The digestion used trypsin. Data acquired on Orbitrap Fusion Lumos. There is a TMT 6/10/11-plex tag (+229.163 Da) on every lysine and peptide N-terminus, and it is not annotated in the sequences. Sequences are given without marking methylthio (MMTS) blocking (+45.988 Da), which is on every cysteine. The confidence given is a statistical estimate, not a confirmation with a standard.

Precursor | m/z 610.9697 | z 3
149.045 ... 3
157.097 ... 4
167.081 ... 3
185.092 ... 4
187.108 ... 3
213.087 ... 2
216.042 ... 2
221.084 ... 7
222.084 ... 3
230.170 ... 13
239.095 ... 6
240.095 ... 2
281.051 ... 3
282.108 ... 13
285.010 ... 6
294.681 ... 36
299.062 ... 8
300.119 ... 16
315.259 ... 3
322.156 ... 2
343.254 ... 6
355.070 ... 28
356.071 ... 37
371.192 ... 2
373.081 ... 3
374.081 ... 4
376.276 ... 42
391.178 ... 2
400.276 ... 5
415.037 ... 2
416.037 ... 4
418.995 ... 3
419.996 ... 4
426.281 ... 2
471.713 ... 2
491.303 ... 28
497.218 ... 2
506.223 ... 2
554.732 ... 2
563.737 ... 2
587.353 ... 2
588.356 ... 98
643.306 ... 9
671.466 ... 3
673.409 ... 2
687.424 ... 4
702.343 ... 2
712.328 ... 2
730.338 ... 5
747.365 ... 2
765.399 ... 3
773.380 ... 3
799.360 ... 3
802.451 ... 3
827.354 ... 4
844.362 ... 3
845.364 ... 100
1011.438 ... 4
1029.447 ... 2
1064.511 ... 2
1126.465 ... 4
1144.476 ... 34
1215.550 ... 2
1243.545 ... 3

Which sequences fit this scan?
1. IGY[+79.9663]SDPSDVPDK (prob. 0.99)

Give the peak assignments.
y1 376.276, y2 491.303, y3 588.356, y3^2+ 294.681, y4 687.424, y5 802.451, b1 343.254, b2 400.276, b3 643.306, b4 730.338, b5 845.364, b7 1029.447, b8 1144.476, b9 1243.545, b4-18 712.328, b5-18 827.354, b7-18 1011.438, b8-18 1126.465, a1 315.259, a4 702.343, a9 1215.550, internal-PS-28 157.097, internal-PS-18 167.081, internal-PS 185.092, internal-DP 213.087, internal-SDP-18 282.108, internal-SDP 300.119, imm. Y(ph) 216.042, cleaved tag 230.170

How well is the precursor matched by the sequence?
Using the theoretical m/z of 610.9691, one obtains an error of +1.0 ppm.

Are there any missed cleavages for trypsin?
None present.

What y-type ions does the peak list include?
y1, y2, y3, y4 and y5.

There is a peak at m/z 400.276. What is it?
Peak at m/z 400.276, assigned b2: the first 2 residues (IG), charge 1+.